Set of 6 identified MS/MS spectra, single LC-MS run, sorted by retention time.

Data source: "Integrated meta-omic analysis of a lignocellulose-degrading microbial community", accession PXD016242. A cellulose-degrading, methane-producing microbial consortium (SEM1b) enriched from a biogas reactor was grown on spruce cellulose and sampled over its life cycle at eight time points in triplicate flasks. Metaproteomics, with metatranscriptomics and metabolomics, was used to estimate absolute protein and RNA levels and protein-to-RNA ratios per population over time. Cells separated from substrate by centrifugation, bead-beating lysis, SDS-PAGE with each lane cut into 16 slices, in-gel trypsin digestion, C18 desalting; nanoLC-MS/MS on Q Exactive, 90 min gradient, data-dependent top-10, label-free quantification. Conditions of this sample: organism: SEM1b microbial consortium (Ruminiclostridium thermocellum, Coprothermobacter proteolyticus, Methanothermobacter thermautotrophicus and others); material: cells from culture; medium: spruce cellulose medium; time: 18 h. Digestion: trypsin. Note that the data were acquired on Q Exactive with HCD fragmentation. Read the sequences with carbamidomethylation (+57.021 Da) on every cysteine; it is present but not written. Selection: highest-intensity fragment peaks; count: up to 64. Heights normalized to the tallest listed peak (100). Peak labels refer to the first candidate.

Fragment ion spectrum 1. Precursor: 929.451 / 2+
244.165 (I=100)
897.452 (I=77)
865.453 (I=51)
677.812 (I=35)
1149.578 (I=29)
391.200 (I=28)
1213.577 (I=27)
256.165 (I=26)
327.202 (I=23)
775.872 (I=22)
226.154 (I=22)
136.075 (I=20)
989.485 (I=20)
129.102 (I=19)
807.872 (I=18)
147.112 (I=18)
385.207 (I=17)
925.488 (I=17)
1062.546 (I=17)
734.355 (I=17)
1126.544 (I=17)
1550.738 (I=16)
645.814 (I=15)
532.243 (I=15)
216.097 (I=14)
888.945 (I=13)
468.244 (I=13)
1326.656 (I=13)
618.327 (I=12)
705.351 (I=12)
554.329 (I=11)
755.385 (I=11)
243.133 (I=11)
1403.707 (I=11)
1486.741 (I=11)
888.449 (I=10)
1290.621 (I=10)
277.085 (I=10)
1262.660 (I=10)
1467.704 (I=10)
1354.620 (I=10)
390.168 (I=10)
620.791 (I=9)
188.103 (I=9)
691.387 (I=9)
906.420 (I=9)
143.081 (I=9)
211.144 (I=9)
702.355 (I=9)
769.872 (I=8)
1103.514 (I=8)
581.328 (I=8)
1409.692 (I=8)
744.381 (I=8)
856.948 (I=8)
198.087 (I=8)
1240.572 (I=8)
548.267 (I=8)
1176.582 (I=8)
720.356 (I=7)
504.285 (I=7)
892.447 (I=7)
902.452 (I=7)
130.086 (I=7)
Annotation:
244.165,y2
897.452,p-64^2+
677.812,b12^2+
1149.578,y10-64
391.200,y3
1213.577,y10
256.165,b3
327.202,y3-64
226.154,y2-18
989.485,y8
129.102,y1-18
807.872,b14^2+
147.112,y1
385.207,b4
925.488,y8-64
1062.546,y9-64
734.355,b13^2+
1126.544,y9
1550.738,b14-64
532.243,b5
468.244,b5-64
1326.656,y11
618.327,y5
554.329,y5-64
755.385,y6
243.133,internal-IE
1403.707,b13-64
1290.621,b12-64
277.085,internal-EM(ox)
1262.660,y11-64
1467.704,b13
1354.620,b12
390.168,internal-IEM(ox)
620.791,b11^2+
691.387,y6-64
143.081,b2
1103.514,b10
581.328,b6-64
1409.692,y12-64
1240.572,b11
1176.582,b11-64
504.285,y4
892.447,b9-64
902.452,y7
130.086,y1-17
Putative IDs:
#1 AAIEM(ox)LSHSFHNLM(ox)PK, 99%
Measured neutral mass: 1856.887 Da

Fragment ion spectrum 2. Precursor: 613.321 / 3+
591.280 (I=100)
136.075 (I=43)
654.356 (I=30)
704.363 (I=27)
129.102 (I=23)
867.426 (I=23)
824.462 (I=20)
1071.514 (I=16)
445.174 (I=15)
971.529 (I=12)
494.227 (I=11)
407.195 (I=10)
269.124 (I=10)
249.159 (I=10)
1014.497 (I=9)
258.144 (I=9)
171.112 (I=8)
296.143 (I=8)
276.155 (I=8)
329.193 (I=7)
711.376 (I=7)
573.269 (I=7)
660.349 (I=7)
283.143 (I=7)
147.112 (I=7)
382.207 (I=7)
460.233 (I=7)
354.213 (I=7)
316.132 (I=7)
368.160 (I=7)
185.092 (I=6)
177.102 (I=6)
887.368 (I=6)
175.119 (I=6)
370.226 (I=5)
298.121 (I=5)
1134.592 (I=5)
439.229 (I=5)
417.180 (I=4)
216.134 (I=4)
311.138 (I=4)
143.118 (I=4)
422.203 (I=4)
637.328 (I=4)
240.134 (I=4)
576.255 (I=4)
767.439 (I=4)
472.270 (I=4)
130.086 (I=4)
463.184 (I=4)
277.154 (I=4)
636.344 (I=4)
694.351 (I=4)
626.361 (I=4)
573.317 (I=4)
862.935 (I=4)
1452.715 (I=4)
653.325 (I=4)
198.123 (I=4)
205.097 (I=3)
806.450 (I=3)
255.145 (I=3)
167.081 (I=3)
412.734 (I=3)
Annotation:
591.280,y5
136.075,imm(Y)
654.356,b7
704.363,y6
129.102,y1-18
867.426,y7
824.462,b9
1071.514,y9
445.174,internal-PSME
971.529,b10
494.227,y4
407.195,y3
269.124,internal-PGN
249.159,internal-YL-28
1014.497,y8
258.144,b3
171.112,b2
296.143,y5^2+
276.155,y2
573.269,y5-18
283.143,internal-FY-28
147.112,y1
382.207,internal-PGNI
316.132,internal-PSM
368.160,internal-GFY
185.092,internal-PS
177.102,internal-GF-28
298.121,internal-PSM-18
1134.592,b11
439.229,internal-PGNIG
216.134,internal-SK
311.138,internal-FY
143.118,a2
637.328,b7-17
240.134,b3-18
767.439,b8
130.086,y1-17
277.154,internal-YL
636.344,b7-18
626.361,a7
862.935,y16^2+
1452.715,y13
198.123,internal-SK-18
205.097,internal-GF
806.450,b9-18
167.081,internal-PS-18
412.734,b9^2+
Putative IDs:
#1 LGSKPGNIGFYLPSMEK, 99%
Measured neutral mass: 1836.941 Da

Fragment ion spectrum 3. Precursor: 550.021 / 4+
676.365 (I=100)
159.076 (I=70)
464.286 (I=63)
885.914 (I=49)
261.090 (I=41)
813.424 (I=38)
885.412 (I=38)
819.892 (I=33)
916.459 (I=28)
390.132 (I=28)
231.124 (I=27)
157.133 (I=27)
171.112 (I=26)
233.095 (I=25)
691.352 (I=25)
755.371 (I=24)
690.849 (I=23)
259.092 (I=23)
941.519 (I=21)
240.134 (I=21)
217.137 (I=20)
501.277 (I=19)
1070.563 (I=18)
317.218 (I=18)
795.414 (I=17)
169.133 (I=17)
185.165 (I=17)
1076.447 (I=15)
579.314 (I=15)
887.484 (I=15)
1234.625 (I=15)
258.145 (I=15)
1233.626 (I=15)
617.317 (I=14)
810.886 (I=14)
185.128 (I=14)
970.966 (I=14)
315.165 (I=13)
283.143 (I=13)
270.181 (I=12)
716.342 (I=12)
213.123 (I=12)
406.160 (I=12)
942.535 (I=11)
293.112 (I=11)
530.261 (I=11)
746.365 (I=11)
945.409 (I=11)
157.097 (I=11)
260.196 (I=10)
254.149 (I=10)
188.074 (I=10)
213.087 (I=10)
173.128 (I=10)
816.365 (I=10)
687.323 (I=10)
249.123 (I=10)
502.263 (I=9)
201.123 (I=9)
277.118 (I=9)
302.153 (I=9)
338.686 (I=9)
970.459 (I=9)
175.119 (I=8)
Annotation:
676.365,y6
159.076,b2
464.286,y4
885.914,y14^2+ isotope
261.090,internal-ME
813.424,y7
885.412,y14^2+
819.892,y13^2+
390.132,internal-MEE
171.112,internal-AV
233.095,internal-ME-28
691.352,y11^2+ isotope
755.371,y12^2+
690.849,y11^2+
259.092,internal-EE
941.519,y8
240.134,b3-18
1070.563,y9
317.218,y3
795.414,y7-18
579.314,y5
1234.625,y10 isotope
258.145,b3
1233.626,y10
617.317,y10^2+
810.886,y13-18^2+
970.966,y16^2+ isotope
315.165,b4
270.181,internal-VGI
406.160,internal-EEF
293.112,internal-YE
530.261,internal-PDFGL
746.365,y12-18^2+
157.097,internal-VG
260.196,y2
213.087,internal-PD
249.123,internal-EF-28
277.118,internal-EF
302.153,internal-GIM
338.686,y6^2+
970.459,y16^2+
Putative IDs:
#1 SAVGIMEEFYEKHPDFGLK, 99%
Measured neutral mass: 2196.055 Da

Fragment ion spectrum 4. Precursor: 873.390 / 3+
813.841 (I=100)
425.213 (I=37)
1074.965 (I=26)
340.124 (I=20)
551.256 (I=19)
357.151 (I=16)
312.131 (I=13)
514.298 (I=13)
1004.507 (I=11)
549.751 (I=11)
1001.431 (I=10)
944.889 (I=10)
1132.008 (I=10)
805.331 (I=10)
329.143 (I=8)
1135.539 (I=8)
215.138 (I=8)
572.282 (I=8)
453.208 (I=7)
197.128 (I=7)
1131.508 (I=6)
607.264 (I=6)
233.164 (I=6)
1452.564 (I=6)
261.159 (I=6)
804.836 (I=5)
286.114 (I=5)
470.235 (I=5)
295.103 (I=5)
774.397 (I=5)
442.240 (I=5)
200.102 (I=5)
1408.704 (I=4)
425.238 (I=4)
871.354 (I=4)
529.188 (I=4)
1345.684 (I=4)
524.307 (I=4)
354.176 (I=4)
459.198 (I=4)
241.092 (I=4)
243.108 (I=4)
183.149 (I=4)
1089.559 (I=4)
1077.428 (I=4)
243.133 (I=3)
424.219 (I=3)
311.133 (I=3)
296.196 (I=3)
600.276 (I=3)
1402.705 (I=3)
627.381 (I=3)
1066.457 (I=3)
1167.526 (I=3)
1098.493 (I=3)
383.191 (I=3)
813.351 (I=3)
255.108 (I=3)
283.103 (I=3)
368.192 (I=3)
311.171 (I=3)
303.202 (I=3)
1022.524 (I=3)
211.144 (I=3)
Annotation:
813.841,y13^2+
1074.965,y17^2+
340.124,b5-17
551.256,y4
357.151,b5
549.751,y8^2+
1001.431,y16^2+
944.889,y15^2+
1132.008,y18^2+ isotope
805.331,y13-17^2+
453.208,b6-17
1131.508,y18^2+
607.264,y9^2+
233.164,internal-IF-28
261.159,internal-IF
804.836,y13-18^2+
286.114,b4
470.235,b6
442.240,a6
871.354,y14^2+
529.188,internal-PSNDD
243.108,internal-GNA
600.276,b7-17
1066.457,y17-17^2+
1098.493,y8
813.351,y6
Putative IDs:
#1 GGGNAIFLFDPSNDDERFDNFDR, 99%
Measured neutral mass: 2617.148 Da

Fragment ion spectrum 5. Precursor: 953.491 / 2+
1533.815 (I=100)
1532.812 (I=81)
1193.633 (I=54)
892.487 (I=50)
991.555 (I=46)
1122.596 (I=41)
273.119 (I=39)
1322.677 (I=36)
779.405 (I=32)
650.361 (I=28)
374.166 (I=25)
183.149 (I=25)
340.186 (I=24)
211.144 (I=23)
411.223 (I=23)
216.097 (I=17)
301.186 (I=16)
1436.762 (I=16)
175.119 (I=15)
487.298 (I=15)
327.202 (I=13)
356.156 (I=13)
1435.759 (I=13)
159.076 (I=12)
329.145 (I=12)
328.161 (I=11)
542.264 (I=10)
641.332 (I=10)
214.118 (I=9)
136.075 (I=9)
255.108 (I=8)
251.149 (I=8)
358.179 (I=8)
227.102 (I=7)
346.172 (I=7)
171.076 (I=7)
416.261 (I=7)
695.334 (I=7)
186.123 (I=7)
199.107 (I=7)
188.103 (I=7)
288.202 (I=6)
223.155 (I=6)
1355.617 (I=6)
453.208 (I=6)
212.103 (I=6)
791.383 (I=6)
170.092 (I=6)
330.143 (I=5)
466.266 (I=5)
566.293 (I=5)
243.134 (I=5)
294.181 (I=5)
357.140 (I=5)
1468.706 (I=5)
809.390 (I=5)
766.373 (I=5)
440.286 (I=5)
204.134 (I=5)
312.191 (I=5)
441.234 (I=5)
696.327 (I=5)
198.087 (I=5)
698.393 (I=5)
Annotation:
1533.815,y13 isotope
1532.812,y13
1193.633,y10
892.487,y7
991.555,y8
1122.596,y9
273.119,b3
1322.677,y11
779.405,y6
650.361,y5
374.166,b4
183.149,internal-PL-28
340.186,internal-PLE
211.144,internal-PL
411.223,internal-PLEA
216.097,internal-NT
1436.762,y12 isotope
175.119,y1
487.298,y4
356.156,b4-18
1435.759,y12
159.076,b2
542.264,internal-PLEAM
641.332,internal-PLEAMV
136.075,imm(Y)
255.108,b3-18
346.172,a4
416.261,y3
695.334,b7-18
199.107,internal-TP
188.103,internal-NT-28
288.202,y2
453.208,b5-18
566.293,b6-18
243.134,internal-LE
294.181,internal-TPL-18
357.140,b4-17
766.373,b8-18
312.191,internal-TPL
441.234,internal-TPLE
198.087,internal-NT-18
Putative IDs:
#1 TGNTPLEAMVIEYAQLR, 99%
Measured neutral mass: 1904.967 Da

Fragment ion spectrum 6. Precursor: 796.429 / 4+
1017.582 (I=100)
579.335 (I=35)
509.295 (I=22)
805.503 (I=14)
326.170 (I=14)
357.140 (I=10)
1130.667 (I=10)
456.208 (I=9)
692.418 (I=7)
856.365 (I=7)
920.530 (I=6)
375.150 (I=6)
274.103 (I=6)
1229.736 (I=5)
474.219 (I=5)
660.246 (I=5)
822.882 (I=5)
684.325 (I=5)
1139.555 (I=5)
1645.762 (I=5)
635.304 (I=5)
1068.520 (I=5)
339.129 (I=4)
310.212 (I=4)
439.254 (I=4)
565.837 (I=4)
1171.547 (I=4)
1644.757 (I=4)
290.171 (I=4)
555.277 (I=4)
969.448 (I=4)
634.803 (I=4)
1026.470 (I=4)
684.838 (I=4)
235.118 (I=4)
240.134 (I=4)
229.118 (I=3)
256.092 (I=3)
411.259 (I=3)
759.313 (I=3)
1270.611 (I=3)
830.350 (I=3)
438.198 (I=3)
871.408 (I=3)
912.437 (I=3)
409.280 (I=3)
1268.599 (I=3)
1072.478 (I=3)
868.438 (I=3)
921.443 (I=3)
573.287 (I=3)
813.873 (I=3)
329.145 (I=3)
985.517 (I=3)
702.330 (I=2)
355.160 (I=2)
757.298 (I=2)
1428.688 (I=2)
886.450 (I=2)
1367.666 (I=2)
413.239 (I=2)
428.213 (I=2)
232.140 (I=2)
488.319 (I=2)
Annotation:
1017.582,y9
579.335,y5
509.295,y9^2+
805.503,y7
326.170,internal-IPD
357.140,b4-18
1130.667,y10
456.208,b5-18
692.418,y6
920.530,y8
375.150,b4
274.103,b3
1229.736,y11
474.219,b5
822.882,b16^2+
684.325,b7-18
1139.555,b12-18
1645.762,b16 isotope
310.212,internal-PVL
439.254,internal-IPDI
565.837,y10^2+
1644.757,b16
290.171,y5^2+
555.277,b6-18
235.118,internal-PH
229.118,internal-VE
256.092,b3-18
871.408,b17^2+
912.437,b18-17^2+
409.280,internal-PVLV
868.438,b9-18
573.287,b6
813.873,b16-18^2+
985.517,b10
702.330,b7
886.450,b9
413.239,internal-VEIA
232.140,y2
Putative IDs:
#1 TDGTVVEIAVGDKDEDPVLVIPDILPHLGR, 99%
Measured neutral mass: 3181.687 Da